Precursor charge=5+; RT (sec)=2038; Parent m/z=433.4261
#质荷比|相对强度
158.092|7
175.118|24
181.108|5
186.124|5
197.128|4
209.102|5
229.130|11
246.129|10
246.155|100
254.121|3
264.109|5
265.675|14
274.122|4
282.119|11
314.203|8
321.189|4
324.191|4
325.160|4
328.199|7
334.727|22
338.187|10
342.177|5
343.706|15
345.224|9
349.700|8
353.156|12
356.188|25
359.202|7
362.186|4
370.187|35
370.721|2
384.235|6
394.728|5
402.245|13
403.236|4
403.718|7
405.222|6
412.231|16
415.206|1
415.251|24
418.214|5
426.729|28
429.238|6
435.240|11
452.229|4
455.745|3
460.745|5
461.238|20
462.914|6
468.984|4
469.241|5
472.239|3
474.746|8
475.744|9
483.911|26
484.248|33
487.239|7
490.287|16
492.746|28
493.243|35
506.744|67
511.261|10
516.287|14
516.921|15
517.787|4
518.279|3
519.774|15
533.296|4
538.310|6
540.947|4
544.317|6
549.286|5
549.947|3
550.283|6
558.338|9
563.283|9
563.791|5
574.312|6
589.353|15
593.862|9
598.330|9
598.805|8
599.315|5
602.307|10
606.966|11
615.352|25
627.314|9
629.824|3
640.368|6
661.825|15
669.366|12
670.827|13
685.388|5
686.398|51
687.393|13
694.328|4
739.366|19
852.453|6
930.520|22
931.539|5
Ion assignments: {"y1 +R": 175.12, "y2 +A": 246.16, "y3 +V": 345.22, "y4 +G": 402.25, "y5 +N": 516.29, "y6 +V": 615.35, "y7 +A": 686.40, "y8++ +H": 412.23, "y9++ +S": 455.75, "y11++ +AG": 519.77, "b3 +RIN": 384.24, "b5 +M(ox)A": 602.31, "b6 +H": 739.37, "b6++": 370.19, "b7 +L": 852.45, "b7++": 426.73, "b8++ +C(cam)": 506.74, "b9++ +I": 563.28, "b10++ +A": 598.81, "b11++ +G": 627.31, "b12++ +S": 670.83, "b13+++ +H": 493.24, "b14+++ +A": 516.92, "b15+++ +V": 549.95, "b17+++ +NG": 606.97, "y1-NH3": 158.09, "y2-NH3": 229.13, "y3-NH3": 328.20, "y6-NH3": 598.33, "y7-NH3": 669.37, "y8-NH3++": 403.72, "y10-NH3++": 475.74, "y11-NH3++": 511.26, "b5-CH4SO": 538.31, "b7-NH3++": 418.21, "b12-H2O++": 661.83, "a5": 574.31, "AH-CO internal": 181.11, "AH internal": 209.10, "GSH-H2O internal": 264.11, "LC(cam) internal": 274.12, "GSH internal": 282.12, "AVNG internal": 342.18, "AGSH internal": 353.16, "b15+++ iso1": 550.28}
Best candidate: RINM(ox)AHLC(cam)IAGSHAVNGVAR (prob. 99%)
Molecular formula: C89H151N33O26S2; Monoisotopic mass: 2162.0949 Da; Mass error: -0.4 ppm; Matched intensity: 58%; Cleavages seen: 16 of 19; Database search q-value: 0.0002; Observed mass: 2162.094 Da; Order taken from the database: R1-N3, M4-A5

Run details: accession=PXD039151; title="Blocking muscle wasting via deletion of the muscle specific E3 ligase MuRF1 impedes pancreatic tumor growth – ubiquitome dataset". The sample was obtained from Mus musculus. Tibialis anterior muscles pooled per group (3-6 mice), proteins extracted and trypsin digested, diGly (K-ε-GG) peptides enriched with the PTMScan Ubiquitin Remnant Motif kit, LC-MS/MS on Orbitrap Fusion Lumos. Recorded for this sample: material: tibialis anterior muscle (pooled); extract: diGly (K-ε-GG) ubiquitin remnant peptide enrichment. Peptides were produced with trypsin as the protease. Instrument used: Orbitrap Fusion Lumos. Fragmentation used: HCD.